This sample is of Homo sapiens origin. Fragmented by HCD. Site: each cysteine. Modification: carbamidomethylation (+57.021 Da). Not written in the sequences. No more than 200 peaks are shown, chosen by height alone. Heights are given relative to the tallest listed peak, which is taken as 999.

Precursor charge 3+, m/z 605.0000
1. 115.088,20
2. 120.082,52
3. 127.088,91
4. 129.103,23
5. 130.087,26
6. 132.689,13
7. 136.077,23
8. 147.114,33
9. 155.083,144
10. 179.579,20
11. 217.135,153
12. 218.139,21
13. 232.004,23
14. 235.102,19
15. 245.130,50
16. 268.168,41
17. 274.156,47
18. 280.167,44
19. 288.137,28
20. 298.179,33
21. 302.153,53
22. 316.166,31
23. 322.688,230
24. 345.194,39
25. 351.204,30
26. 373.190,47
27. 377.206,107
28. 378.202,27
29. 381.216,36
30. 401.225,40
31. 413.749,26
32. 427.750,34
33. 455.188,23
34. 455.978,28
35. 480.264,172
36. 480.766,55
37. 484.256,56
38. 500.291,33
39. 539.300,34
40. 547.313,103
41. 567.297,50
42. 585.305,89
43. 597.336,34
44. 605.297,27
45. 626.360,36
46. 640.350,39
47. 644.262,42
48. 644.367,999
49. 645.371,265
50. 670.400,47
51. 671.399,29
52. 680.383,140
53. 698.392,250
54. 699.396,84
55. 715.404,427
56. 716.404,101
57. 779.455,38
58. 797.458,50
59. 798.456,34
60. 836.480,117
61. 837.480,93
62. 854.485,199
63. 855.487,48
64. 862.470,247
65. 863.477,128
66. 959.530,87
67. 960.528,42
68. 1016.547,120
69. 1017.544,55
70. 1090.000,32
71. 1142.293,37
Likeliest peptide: TPVTWLVGPFAPGITEK
Posterior probability: 90%
Modified residues: none; Elemental formula: C87H133N19O23; Monoisotopic mass: 1811.9822 Da; Precursor mass error: -2.2 ppm; Explained intensity: 90%; Bonds covered: 11 of 16; Organism: Homo sapiens; Stretches of unproven order: T1-V3, T4-W5, G13-I14, T15-E16
Fragment annotation:
- y1, 147.114
- y3, 377.206
- y5, 547.313
- y5^2, 274.156
- y6, 644.367
- y6^2, 322.688
- y7, 715.404
- y8, 862.470
- y9, 959.530
- y9^2, 480.264
- y10, 1016.547
- b3, 298.179
- b5, 585.305
- b6, 698.392
- b7, 797.458
- b8, 854.485
- y1-18, 129.103
- y1-17, 130.087
- y6-18, 626.360
- b3-18, 280.167
- b4-18, 381.216
- b5-18, 567.297
- b6-18, 680.383
- b7-18, 779.455
- b8-18, 836.480
- a6, 670.400
- GP-28 internal, 127.088
- GP internal, 155.083
- PF-28 internal, 217.135
- PF internal, 245.130
- PGI internal, 268.168
- TW internal, 288.137
- GPF internal, 302.153
- PFA internal, 316.166
- GPFA internal, 373.190
- PVTW internal, 484.256
- VTWL internal, 500.291
- imm. F, 120.082
- PF-28 internal 13C, 218.139
- y9^2 13C, 480.766
- y6 13C, 645.371
- a6 13C, 671.399
- b6 13C, 699.396
- y7 13C, 716.404
- b7 13C, 798.456
- b8-18 13C, 837.480
- b8 13C, 855.487
- y8 13C, 863.477
- y9 13C, 960.528
- y10 13C, 1017.544